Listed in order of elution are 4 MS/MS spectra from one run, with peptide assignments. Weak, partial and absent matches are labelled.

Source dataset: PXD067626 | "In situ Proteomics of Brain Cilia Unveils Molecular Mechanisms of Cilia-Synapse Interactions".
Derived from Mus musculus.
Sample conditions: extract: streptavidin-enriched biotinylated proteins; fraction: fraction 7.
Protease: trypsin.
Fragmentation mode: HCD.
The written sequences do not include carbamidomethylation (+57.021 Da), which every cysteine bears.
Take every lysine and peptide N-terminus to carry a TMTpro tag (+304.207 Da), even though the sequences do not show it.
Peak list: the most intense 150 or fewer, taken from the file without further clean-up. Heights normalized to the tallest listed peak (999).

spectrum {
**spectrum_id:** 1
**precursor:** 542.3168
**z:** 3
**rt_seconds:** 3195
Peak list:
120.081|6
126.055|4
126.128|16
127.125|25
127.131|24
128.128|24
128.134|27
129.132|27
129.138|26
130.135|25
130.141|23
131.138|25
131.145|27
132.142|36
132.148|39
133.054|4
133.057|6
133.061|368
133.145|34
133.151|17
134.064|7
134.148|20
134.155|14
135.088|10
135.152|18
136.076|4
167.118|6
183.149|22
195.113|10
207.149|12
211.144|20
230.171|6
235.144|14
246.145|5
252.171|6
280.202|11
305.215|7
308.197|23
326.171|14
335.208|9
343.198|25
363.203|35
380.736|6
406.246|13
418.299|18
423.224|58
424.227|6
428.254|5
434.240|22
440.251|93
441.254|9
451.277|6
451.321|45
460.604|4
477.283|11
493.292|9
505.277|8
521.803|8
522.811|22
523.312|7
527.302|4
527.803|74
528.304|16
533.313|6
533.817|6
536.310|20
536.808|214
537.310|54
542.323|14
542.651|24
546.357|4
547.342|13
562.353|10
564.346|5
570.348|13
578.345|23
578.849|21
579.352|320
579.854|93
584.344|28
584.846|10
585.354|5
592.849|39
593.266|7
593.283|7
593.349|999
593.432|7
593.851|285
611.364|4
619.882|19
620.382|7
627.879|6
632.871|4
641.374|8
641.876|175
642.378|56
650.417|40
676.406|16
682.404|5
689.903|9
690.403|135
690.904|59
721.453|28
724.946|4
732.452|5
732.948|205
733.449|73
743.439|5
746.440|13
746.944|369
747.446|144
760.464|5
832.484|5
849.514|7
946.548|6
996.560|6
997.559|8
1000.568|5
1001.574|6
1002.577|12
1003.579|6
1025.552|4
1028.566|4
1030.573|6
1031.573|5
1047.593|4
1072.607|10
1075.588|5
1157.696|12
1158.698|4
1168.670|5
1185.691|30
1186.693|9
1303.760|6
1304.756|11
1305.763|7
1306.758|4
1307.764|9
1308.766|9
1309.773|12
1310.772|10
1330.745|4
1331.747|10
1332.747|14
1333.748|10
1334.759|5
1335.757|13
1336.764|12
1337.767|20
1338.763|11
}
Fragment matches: 126.128 [reporter], 127.125 [reporter], 127.131 [reporter], 128.128 [reporter], 128.134 [reporter], 129.132 [reporter], 129.138 [reporter], 130.135 [reporter], 130.141 [reporter], 131.138 [reporter], 131.145 [reporter], 132.142 [reporter], 132.148 [reporter], 133.145 [reporter], 133.151 [reporter], 134.148 [reporter], 134.155 [reporter], 135.152 [reporter], 167.118 [internal-PP-CO], 183.149 [internal-LP-CO], 195.113 [internal-PP], 211.144 [internal-LP], 246.145 [y2], 305.215 [tag ion], 308.197 [internal-LPP], 326.171 [y3-NH3], 343.198 [y3], 380.736 [b4(2+)], 418.299 [b1], 423.224 [y4-NH3], 424.227 [y4-NH3+i], 440.251 [y4], 441.254 [y4+i], 493.292 [b7(2+)], 527.803 [b8-H2O(2+)], 528.304 [b8-H2O(2+)+i], 536.310 [p-H2O(3+)], 536.808 [b8(2+)], 537.310 [b8(2+)+i], 547.342 [b2], 584.344 [b9-H2O(2+)], 584.846 [b9-H2O(2+)+i], 593.349 [b9(2+)], 593.851 [b9(2+)+i], 632.871 [b10-H2O(2+)], 641.876 [b10(2+)], 642.378 [b10(2+)+i], 690.403 [b11(2+)], 690.904 [b11(2+)+i], 743.439 [b4-NH3], 746.944 [b12(2+)], 747.446 [b12(2+)+i], 760.464 [b4], 1072.607 [b8], 1157.696 [a9], 1158.698 [a9+i], 1168.670 [b9-NH3], 1185.691 [b9], 1186.693 [b9+i]
Top hit: IEGRPGASLPPLN [99%]
Elemental formula: C66[13C]7H122N18[15N]2O21; Specificity: one end was not made by the enzyme

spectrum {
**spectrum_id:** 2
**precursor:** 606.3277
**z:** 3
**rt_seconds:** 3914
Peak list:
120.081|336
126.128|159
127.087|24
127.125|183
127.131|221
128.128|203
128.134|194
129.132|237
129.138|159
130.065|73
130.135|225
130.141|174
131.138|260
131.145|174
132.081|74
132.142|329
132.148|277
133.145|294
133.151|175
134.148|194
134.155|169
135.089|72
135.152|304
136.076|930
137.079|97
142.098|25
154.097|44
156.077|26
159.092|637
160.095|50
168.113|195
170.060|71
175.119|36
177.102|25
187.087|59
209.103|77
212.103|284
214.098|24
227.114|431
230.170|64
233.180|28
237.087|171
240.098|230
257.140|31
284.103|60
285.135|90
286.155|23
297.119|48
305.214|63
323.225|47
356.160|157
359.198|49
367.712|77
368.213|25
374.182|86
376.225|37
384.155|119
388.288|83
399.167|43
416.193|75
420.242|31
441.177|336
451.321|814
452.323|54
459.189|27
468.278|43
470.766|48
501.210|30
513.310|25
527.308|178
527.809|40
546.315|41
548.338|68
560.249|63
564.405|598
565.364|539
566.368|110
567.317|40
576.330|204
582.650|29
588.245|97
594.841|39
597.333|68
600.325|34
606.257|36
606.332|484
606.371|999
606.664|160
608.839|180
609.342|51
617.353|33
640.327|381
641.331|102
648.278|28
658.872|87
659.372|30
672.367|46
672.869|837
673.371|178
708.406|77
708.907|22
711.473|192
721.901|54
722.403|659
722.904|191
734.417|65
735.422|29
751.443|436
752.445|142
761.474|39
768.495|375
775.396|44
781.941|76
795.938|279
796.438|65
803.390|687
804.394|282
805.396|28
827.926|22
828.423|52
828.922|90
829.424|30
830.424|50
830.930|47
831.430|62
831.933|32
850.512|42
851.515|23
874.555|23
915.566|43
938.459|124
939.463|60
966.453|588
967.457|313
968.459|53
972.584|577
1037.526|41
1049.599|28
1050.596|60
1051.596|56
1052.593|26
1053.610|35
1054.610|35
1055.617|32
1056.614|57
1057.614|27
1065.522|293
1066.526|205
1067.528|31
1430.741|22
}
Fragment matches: 126.128 [reporter], 127.125 [reporter], 127.131 [reporter], 128.128 [reporter], 128.134 [reporter], 129.132 [reporter], 129.138 [reporter], 130.135 [reporter], 130.141 [reporter], 131.138 [reporter], 131.145 [reporter], 132.142 [reporter], 132.148 [reporter], 133.145 [reporter], 133.151 [reporter], 134.148 [reporter], 134.155 [reporter], 135.152 [reporter], 136.076 [Imm-Y], 137.079 [Imm-Y+i], 159.092 [Imm-W], 160.095 [Imm-W+i], 305.214 [tag ion], 367.712 [y3-NH3(2+)], 368.213 [y3-NH3(2+)+i], 376.225 [y3(2+)], 451.321 [y1], 452.323 [y1+i], 468.278 [b1], 548.338 [y2-NH3], 565.364 [y2], 566.368 [y2+i], 640.327 [b3], 641.331 [b3+i], 734.417 [y3-NH3], 735.422 [y3-NH3+i], 751.443 [y3], 752.445 [y3+i], 775.396 [a4], 803.390 [b4], 804.394 [b4+i], 805.396 [b4+2i], 850.512 [y4], 851.515 [y4+i], 938.459 [a5], 939.463 [a5+i], 966.453 [b5], 967.457 [b5+i], 968.459 [b5+2i], 1037.526 [a6], 1065.522 [b6], 1066.526 [b6+i], 1067.528 [b6+2i]
Top hit: YGDYYVWNK as its M+1 isotope [99%]
Elemental formula: C75[13C]14H124N14[15N]4O22

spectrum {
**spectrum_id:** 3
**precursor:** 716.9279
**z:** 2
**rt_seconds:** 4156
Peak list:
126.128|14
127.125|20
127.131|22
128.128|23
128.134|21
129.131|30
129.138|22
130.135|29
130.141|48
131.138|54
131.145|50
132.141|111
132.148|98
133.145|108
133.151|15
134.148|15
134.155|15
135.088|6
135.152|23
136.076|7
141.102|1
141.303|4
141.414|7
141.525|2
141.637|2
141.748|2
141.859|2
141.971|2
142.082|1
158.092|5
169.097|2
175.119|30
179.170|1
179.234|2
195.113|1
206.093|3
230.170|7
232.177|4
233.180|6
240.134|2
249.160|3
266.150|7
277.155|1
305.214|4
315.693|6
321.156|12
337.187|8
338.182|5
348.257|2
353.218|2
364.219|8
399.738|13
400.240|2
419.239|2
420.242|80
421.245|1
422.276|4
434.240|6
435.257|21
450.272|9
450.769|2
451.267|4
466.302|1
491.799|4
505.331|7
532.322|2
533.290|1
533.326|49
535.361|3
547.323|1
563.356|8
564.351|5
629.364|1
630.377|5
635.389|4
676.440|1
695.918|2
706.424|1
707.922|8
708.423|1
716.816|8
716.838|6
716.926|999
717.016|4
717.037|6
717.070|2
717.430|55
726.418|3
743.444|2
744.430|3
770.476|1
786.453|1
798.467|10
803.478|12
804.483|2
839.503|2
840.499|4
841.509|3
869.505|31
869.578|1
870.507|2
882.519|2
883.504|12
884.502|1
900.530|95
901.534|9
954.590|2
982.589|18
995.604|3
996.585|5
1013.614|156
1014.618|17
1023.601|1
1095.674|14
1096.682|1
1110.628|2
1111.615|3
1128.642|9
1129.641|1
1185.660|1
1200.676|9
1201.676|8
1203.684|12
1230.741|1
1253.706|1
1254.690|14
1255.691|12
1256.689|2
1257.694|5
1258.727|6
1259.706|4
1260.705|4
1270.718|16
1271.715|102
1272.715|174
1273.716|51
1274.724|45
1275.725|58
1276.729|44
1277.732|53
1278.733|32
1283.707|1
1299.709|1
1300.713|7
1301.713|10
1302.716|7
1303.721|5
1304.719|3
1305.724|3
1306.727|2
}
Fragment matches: 126.128 [reporter], 127.125 [reporter], 127.131 [reporter], 128.128 [reporter], 128.134 [reporter], 129.131 [reporter], 129.138 [reporter], 130.135 [reporter], 130.141 [reporter], 131.138 [reporter], 131.145 [reporter], 132.141 [reporter], 132.148 [reporter], 133.145 [reporter], 133.151 [reporter], 134.148 [reporter], 134.155 [reporter], 135.152 [reporter], 136.076 [Imm-Y], 141.102 [internal-PA-CO], 158.092 [y1-NH3], 169.097 [internal-PA], 175.119 [y1], 195.113 [internal-PP], 240.134 [internal-PAA], 249.160 [internal-LY-CO], 266.150 [internal-PPA], 277.155 [internal-LY], 305.214 [tag ion], 321.156 [y2-NH3], 337.187 [internal-PPAA], 338.182 [y2], 353.218 [internal-PAAL], 420.242 [b1], 421.245 [b1+i], 434.240 [y3-NH3], 450.272 [internal-PPAAL], 451.267 [y3], 466.302 [internal-PAALL], 505.331 [a2], 533.326 [b2], 547.323 [y4-NH3], 563.356 [internal-PPAALL], 564.351 [y4], 629.364 [internal-PAALLY], 630.377 [b3], 635.389 [y5], 706.424 [y6], 707.922 [p-H2O(2+)], 708.423 [p-H2O(2+)+i], 716.926 [p(2+)], 770.476 [a5], 786.453 [y7-NH3], 798.467 [b5], 803.478 [y7], 804.483 [y7+i], 841.509 [a6], 869.505 [b6], 870.507 [b6+i], 883.504 [y8-NH3], 884.502 [y8-NH3+i], 900.530 [y8], 901.534 [y8+i], 954.590 [a7], 982.589 [b7], 996.585 [y9-NH3], 1013.614 [y9], 1014.618 [y9+i], 1095.674 [b8], 1096.682 [b8+i], 1230.741 [a9], 1258.727 [b9]
Top hit: DLPPAALLYR [99%]
Elemental formula: C61[13C]7H110N14[15N]2O17

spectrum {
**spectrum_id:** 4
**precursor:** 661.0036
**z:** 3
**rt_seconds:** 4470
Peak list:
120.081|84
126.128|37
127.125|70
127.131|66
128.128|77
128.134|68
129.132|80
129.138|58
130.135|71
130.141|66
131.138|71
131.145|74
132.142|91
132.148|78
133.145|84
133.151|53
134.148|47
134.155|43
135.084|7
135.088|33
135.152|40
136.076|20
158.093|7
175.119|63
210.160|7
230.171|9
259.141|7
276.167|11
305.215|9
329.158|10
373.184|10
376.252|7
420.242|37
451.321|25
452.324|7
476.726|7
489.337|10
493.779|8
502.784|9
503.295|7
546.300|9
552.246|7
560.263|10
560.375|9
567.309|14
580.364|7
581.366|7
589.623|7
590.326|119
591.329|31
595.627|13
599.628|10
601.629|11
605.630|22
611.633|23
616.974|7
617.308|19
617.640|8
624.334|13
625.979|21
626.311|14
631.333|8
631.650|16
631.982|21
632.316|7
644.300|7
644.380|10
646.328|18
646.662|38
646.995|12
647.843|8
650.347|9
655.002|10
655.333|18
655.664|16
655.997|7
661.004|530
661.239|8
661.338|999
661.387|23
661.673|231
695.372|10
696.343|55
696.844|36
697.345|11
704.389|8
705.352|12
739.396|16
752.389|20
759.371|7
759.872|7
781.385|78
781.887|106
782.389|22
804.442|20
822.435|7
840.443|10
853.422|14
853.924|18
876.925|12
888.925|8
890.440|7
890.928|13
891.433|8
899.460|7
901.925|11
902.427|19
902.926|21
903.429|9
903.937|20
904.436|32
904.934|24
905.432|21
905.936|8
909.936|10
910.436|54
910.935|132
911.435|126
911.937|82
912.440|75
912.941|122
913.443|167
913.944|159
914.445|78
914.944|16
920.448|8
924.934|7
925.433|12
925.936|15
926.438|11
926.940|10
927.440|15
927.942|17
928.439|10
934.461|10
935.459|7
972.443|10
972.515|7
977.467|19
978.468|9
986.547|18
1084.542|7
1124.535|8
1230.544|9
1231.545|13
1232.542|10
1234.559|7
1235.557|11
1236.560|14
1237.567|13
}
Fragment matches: -
Top hit: no peptide assigned